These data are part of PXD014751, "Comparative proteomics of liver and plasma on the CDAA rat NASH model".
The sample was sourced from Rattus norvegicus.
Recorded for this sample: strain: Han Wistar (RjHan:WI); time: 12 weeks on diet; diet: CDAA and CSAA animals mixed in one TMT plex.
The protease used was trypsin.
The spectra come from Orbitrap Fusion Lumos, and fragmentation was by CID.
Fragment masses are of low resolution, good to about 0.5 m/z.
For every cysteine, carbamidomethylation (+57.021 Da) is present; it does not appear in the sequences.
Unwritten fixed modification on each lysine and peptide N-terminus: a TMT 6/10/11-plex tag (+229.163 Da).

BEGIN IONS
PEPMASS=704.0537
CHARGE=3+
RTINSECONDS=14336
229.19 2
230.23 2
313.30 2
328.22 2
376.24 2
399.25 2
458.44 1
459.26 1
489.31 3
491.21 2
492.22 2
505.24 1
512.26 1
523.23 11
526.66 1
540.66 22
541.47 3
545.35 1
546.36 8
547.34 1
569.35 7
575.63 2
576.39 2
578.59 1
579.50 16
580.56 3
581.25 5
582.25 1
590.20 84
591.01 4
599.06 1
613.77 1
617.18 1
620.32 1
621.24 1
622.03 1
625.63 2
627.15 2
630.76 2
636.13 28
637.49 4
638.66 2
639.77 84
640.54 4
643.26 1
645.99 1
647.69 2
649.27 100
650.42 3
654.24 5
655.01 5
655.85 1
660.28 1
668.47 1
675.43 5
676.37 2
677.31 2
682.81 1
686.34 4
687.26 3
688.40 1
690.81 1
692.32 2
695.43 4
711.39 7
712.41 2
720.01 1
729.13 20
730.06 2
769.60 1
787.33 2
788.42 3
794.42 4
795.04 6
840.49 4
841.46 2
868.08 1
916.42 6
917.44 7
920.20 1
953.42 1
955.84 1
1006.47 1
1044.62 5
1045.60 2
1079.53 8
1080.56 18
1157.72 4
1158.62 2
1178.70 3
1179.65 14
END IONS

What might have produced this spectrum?
TLNDELEIIEGMKF
ID confidence: high

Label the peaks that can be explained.
523.23 y2; 579.50 b8^2; 636.13 b9^2; 654.24 y3; 711.39 y4; 712.41 y4 iso1; 729.13 b11^2; 794.42 b12^2; 840.49 y5; 841.46 y5 iso1; 1044.62 b7; 1045.60 b7 iso1; 1157.72 b8; 1158.62 b8 iso1

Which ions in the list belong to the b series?
b7, b8, b9, b11 and b12.